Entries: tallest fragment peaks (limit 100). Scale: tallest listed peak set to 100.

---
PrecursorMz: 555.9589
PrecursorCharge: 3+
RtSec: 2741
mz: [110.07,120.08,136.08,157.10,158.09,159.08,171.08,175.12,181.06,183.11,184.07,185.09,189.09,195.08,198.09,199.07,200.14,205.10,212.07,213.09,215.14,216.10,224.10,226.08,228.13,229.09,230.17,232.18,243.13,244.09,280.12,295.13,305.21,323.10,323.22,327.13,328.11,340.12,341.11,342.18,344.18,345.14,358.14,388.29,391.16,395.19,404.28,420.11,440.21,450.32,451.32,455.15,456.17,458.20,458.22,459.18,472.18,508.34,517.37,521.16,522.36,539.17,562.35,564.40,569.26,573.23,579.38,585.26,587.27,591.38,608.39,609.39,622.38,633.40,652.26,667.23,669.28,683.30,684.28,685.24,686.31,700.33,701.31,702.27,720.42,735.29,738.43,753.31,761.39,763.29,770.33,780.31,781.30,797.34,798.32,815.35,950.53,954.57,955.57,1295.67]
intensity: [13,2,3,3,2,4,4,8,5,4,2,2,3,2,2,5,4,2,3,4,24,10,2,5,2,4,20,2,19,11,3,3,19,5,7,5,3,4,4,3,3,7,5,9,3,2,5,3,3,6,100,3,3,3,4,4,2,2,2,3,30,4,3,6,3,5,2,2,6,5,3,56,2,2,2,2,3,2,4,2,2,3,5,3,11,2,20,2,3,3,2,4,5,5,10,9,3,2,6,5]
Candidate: IETNENNLESAK(tmtpro), probability 99%
Mods: a TMTpro tag on K12
Molecular formula: C63[13C]7H117N17[15N]2O27
Calculated monoisotopic mass: 1664.8542 Da
Error: +0.4 ppm
Explained intensity: 63%
Backbone bonds with an ion: 10 of 11
Protein match: Cytoskeleton-associated protein 4 (Ckap4, Q8BMK4)
Organism: Mus musculus
Annotated peaks: 159.08 is SA internal, 198.09 is TN-H2O internal, 200.14 is NL-CO internal, 215.14 is a2, 216.10 is TN internal, 226.08 is NE-H2O internal, 228.13 is NL internal, 229.09 is NN internal, 243.13 is b2, 244.09 is NE internal, 305.21 is tag ion, 327.13 is ETN-H2O internal, 340.12 is NEN-H2O internal, 342.18 is NNL internal, 344.18 is b3, 345.14 is ETN internal, 358.14 is NEN internal, 440.21 is b4-H2O, 451.32 is y1, 458.22 is b4, 459.18 is TNEN internal, 472.18 is NENN internal, 522.36 is y2, 569.26 is b5-H2O, 587.27 is b5, 591.38 is y3-H2O, 609.39 is y3, 683.30 is b6-H2O, 684.28 is b6-NH3, 701.31 is b6, 720.42 is y4-H2O, 738.43 is y4, 797.34 is b7-H2O, 798.32 is b7-NH3, 815.35 is b7

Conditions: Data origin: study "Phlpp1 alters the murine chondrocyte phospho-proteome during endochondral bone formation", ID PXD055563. Sample: Mus musculus. Experimental condition: material: chondrocytes; extract: total protein (unenriched); fraction: 06. Protease used: trypsin. Which instrument? Orbitrap Fusion Lumos.